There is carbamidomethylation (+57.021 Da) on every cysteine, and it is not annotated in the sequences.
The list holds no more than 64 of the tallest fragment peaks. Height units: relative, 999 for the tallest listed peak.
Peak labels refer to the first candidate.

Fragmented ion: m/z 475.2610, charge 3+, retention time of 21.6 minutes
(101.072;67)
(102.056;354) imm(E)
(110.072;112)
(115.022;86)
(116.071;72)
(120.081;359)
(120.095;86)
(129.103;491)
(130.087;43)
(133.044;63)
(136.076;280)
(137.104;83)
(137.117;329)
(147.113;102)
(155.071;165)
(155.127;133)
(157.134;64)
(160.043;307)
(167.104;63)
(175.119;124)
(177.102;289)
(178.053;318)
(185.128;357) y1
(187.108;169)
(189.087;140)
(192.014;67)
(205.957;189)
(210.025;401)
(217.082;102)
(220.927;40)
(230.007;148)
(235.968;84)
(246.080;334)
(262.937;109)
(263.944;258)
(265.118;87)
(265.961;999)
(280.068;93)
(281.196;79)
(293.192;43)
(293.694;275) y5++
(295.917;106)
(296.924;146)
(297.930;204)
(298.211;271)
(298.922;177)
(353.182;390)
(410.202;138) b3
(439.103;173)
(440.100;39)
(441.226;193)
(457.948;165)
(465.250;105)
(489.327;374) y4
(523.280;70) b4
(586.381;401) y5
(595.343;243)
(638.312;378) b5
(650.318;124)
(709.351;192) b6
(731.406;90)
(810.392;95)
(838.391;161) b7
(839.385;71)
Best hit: R[Label:13C(6)15N(4)]NEIDAEPPAK[Label:13C(6)15N(2)]R[Label:13C(6)15N(4)]
Assignment confidence: 99%
Alternatives: none
Modified residues: a heavy SILAC label on R1, a heavy SILAC label on K11 and a heavy SILAC label on R12; Elemental formula: C40[13C]18H98N10[15N]10O20; Theoretical neutral mass: 1422.7574 Da; Precursor mass error: +2.7 ppm; Share of listed intensity explained: 22%; Backbone bonds with an ion: 7 of 11; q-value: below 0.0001; Protein: Ribosome biogenesis protein BRX1 homolog (BRIX1, Q8TDN6); Location: 21-32; Precursor neutral mass: 1422.761 Da; Order not shown by the fragments: R1-E3, P9-K11

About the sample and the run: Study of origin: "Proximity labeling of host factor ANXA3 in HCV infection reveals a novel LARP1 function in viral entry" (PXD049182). Sample details: organism: Homo sapiens; hepatitis C virus; strain: Huh7.5; material: cell lysate streptavidin pull-down; extract: biotinylated proteins, streptavidin enrichment, in-gel trypsin digest. The sample was digested using trypsin. Measured on Q Exactive (HCD).